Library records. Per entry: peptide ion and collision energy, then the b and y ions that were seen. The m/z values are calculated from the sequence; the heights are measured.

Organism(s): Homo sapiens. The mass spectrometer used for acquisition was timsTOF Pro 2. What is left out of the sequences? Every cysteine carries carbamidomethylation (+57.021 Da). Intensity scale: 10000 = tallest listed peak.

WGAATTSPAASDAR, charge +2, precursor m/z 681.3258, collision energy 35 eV
315.15 = 10000 b3
590.29 = 4956 y6
687.34 = 4016 y7
774.37 = 1880 y8
875.42 = 2478 y9
976.47 = 6069 y10
1047.51 = 3674 y11
1118.54 = 4956 y12
1175.57 = 2051 y13

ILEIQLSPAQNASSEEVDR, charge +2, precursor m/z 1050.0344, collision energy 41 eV
356.22 = 5684 b3
469.30 = 6841 b4
518.26 = 4946 y4
597.36 = 6528 b5
710.44 = 4631 b6
734.33 = 10000 y6
797.48 = 3789 b7
892.40 = 7261 y8
1006.44 = 1158 y9
1302.59 = 6313 y12
1389.62 = 4841 y13
1502.71 = 2316 y14

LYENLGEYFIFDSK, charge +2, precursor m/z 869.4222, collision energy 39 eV
277.15 = 2500 b2
349.17 = 5796 y3
406.20 = 7271 b3
496.24 = 10000 y4
520.24 = 5684 b4
633.32 = 5454 b5
690.35 = 6704 b6
756.39 = 5684 y6
819.39 = 1250 b7
919.46 = 8979 y7
982.45 = 4658 b8
1048.50 = 4546 y8
1105.52 = 1364 y9
1218.60 = 2159 y10
1242.60 = 2386 b10
1332.65 = 1136 y11
1461.69 = 1136 y12

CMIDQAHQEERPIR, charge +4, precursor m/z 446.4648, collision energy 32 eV
288.20 = 4102 y2
335.70 = 7373 y5++
385.26 = 6602 y3
464.25 = 6089 y7++
532.78 = 5640 y8++
568.30 = 5000 y9++
632.33 = 3462 y10++
670.40 = 1475 y5
689.84 = 10000 y11++
927.50 = 2820 y7

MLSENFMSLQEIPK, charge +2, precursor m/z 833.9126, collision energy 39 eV
244.17 = 10000 y2
245.13 = 3196 b2
332.16 = 3728 b3
357.25 = 8403 y3
461.21 = 3076 b4
486.29 = 6211 y4
575.25 = 6743 b5
614.35 = 2012 y5
722.32 = 533 b6
727.43 = 6567 y6
814.47 = 6743 y7
940.39 = 4556 b8
945.51 = 2839 y8
1053.47 = 1420 b9
1092.58 = 3491 y9
1206.62 = 4851 y10
1310.58 = 1361 b11
1335.66 = 533 y11
1422.69 = 1893 y12
1423.66 = 2249 b12

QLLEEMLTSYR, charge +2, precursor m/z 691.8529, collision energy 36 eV
484.28 = 8105 b4
639.35 = 6377 y5
770.39 = 8105 y6
899.43 = 5347 y7
1028.47 = 5688 y8
1141.56 = 10000 y9
1254.64 = 7412 y10

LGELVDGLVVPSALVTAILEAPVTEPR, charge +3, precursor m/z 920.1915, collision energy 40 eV
272.17 = 7153 y2
413.24 = 6060 b4
502.26 = 4233 y4
506.28 = 4670 y9++
512.31 = 3430 b5
562.82 = 6060 y10++
627.33 = 2700 b6
698.38 = 10000 y6
698.40 = 6714 y13++
769.42 = 5181 y7
797.44 = 4087 b8
882.50 = 4453 y17++
896.51 = 5474 b9
898.46 = 3284 y8
932.03 = 4817 y18++
995.58 = 3723 b10
1011.55 = 4160 y9
1124.63 = 3066 y10
1195.67 = 1825 y11
1250.70 = 2043 b13
1363.78 = 2847 b14

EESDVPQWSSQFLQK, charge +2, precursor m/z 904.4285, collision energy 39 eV
259.09 = 4175 b2
461.15 = 10000 b4
535.32 = 3398 y4
560.22 = 5435 b5
750.41 = 4272 y6
785.33 = 5532 b7
837.45 = 2039 y7
971.41 = 1844 b8
1023.53 = 6602 y8
1151.58 = 6216 y9
1248.64 = 7183 y10
1347.71 = 1165 y11
1462.73 = 4854 y12

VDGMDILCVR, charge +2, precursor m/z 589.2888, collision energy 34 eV
215.10 = 2444 b2
272.12 = 3481 b3
274.19 = 3333 y2
434.22 = 4839 y3
518.19 = 2124 b5
547.30 = 2321 y4
660.39 = 3062 y5
775.41 = 10000 y6
906.45 = 2050 y7
963.48 = 3752 y8
1078.50 = 2791 y9

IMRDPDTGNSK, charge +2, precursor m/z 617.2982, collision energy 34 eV
234.14 = 7104 y2
405.21 = 10000 y4
516.26 = 8555 b4
728.34 = 6445 b6
886.41 = 9604 b8
989.46 = 8555 y9
1000.45 = 5527 b9
1120.51 = 4343 y10